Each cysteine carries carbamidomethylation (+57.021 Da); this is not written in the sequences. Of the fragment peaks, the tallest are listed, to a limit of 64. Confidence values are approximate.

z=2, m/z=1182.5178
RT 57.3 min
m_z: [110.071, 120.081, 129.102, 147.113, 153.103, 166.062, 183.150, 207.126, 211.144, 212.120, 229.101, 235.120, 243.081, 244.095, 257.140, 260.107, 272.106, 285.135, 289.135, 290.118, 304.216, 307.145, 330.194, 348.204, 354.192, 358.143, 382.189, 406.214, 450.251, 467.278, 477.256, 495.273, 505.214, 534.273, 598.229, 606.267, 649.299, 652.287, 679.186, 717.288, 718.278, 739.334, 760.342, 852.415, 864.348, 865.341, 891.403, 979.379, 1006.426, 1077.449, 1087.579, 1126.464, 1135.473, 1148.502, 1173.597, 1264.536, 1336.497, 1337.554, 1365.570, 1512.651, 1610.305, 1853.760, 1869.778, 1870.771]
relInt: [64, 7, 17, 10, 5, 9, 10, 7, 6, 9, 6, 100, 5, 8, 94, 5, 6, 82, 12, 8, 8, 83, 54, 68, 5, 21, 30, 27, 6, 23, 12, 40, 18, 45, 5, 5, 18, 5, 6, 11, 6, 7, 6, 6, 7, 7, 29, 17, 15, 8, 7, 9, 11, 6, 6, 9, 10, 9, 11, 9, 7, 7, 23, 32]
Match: IPHFPMEFTEEDNQDGAVCK
Est. probability: 0.99
Modified residues: only the fixed ones
Elemental formula: C102H150N26O35S2
Explained intensity: 85%
Bond coverage: 15 of 19
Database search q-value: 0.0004
Protein match: Clusterin (CLU, A0A6J2DAG9)
Protein's organism: Zalophus californianus
Precursor neutral mass: 2363.021 Da
Peak labels:
ion	m/z
Imm-H	110.071
Imm-F	120.081
y1-18	129.102
y1	147.113
a2	183.150
internal PH-28	207.126
b2	211.144
internal PM	229.101
internal PH	235.120
internal QD	244.095
internal HF-28	257.140
internal VC	260.107
internal HF	285.135
y2-18	289.135
y2-17	290.118
y2	307.145
b3-18	330.194
b3	348.204
internal PME	358.143
internal PHF	382.189
y3	406.214
a4	467.278
y4	477.256
b4	495.273
internal FPME	505.214
y5	534.273
y6	649.299
y7-17	760.342
b7	852.415
y8	891.403
y9	1006.426
y18^2	1077.449
y10	1135.473
y11	1264.536
y12	1365.570
y13	1512.651
y16	1869.778
b16-17	1870.771

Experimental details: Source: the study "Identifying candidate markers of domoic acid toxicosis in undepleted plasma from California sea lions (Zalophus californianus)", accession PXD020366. Organism(s): Zalophus californianus. Recorded for this sample: material: plasma, undepleted. Digestion of the proteins employed trypsin. Acquisition instrument: Orbitrap Fusion Lumos.